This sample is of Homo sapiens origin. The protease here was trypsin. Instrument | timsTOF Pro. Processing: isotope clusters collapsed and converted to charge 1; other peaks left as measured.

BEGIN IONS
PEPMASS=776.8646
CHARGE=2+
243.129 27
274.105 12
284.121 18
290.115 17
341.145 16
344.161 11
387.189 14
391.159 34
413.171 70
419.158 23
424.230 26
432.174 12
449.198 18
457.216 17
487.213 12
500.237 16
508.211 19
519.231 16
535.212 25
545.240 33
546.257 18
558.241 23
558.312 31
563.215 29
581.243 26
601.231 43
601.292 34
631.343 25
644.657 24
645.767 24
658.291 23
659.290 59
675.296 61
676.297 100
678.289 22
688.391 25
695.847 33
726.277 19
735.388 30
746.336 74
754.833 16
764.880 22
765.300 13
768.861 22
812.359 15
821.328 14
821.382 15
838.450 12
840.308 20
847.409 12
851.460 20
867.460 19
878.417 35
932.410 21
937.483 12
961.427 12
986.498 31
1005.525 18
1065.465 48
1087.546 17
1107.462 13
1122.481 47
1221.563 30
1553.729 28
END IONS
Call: TGDTGMLPAN(deam)YVEAI 75% or something else 25%
Observed mass: 1551.715 Da
What each peak is: 274.105 = b3, 432.174 = b5, 563.215 = b6, 658.291 = b7-H2O, 676.297 = b7, 1122.481 = b11